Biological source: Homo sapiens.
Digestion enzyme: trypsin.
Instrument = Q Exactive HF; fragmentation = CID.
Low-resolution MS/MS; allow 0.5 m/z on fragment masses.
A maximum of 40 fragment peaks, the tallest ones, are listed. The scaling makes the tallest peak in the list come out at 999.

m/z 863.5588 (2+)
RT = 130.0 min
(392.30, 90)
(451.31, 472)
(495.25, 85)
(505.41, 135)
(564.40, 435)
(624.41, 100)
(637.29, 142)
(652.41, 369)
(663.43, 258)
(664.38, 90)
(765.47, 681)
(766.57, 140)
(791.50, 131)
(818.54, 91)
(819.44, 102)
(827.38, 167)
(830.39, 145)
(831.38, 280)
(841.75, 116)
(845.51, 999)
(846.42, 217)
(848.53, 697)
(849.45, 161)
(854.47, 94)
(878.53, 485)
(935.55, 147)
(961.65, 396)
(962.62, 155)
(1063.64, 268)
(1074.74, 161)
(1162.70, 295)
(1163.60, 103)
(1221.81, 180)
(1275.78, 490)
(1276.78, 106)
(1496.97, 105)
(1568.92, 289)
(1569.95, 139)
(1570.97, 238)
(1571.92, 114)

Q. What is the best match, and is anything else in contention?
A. (tmtpro)-SLFILGQVIK(tmtpro)
Est. probability: 99%
Not ruled out: none close

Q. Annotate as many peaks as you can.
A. y5 848.53, b4 765.47, b9 1275.78, b5 878.53, y1 451.31, y2 564.40, y6 961.65, b3 652.41, b8 1162.70, b7 1063.64, y3 663.43, y8 1221.81, y5 M+1 849.45, y7 1074.74, y6 M+1 962.62, b6 935.55, b4 M+1 766.57, b2 505.41, y4 791.50, b9 M+1 1276.78, b8 M+1 1163.60, a3 624.41, precursor-H2O^2 854.47, b1 392.30, y3 M+1 664.38

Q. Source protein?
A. Centromere-associated protein E (CENPE, Q02224), residues 261 to 270.

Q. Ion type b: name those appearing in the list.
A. b1, b2, b3, b4, b5, b6, b7, b8 and b9.